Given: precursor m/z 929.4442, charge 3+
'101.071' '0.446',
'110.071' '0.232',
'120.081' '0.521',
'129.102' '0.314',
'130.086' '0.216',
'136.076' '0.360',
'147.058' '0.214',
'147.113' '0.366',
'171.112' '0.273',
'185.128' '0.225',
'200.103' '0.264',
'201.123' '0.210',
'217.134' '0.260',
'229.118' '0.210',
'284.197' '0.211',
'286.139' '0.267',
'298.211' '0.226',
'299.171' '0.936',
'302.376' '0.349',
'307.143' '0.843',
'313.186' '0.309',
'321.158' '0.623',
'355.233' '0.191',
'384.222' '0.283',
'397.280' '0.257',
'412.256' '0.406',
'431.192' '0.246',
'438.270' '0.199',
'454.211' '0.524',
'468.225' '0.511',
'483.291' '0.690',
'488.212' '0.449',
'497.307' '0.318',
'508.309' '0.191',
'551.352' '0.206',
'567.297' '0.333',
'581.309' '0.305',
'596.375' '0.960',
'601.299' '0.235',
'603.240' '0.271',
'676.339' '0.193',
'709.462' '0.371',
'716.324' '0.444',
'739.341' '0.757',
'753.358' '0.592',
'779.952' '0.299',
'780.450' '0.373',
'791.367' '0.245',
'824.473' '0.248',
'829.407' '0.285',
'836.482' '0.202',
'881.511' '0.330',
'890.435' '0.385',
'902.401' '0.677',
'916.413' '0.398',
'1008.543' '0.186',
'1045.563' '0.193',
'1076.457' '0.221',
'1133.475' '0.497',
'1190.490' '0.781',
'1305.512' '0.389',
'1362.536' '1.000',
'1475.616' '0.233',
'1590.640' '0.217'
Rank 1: VAQLALLDGPFADLGDGGC[+71.0371]YGDLFC[+57.0215]K [90%]
Modifications: propionamide on C19 and carbamidomethylation on C25
Precursor error: +0.6 ppm
Cleavages seen: 21 of 25
Neutral mass: 2785.311 Da
Peak labels:
101.071,imm(Q)
120.081,imm(F)
129.102,y1-H2O
130.086,y1-NH3
136.076,imm(Y)
147.113,y1
171.112,b2
185.128,LA internal
200.103,AQ internal
201.123,LD-CO internal
229.118,LD internal
286.139,LDG internal
298.211,LAL internal
299.171,b3
307.143,y2
313.186,AQL internal
384.222,AQLA internal
412.256,b4
431.192,PFAD internal
454.211,y3
483.291,b5
567.297,y4
596.375,b6
601.299,PFADLG internal
709.462,b7
739.341,y6
824.473,b8
881.511,b9
902.401,y7
1076.457,y8
1133.475,y9
1190.490,y10
1305.512,y11
1362.536,y12
1475.616,y13
1590.640,y14

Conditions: Organisms in this study: Mus musculus and Rattus norvegicus. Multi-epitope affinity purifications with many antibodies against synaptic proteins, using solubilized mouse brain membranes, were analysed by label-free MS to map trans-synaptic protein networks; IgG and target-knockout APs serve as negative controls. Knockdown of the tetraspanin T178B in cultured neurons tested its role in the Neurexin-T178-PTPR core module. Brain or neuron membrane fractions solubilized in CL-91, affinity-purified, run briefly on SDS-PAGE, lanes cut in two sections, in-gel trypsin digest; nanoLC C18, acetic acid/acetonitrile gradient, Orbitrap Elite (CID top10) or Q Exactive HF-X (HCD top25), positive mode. Recorded for this sample: material: brain membrane fraction; treatment: none (input membranes); method: Q Exactive HF-X, HCD top25. The proteins had been digested by trypsin. Peptide fragmentation: HCD.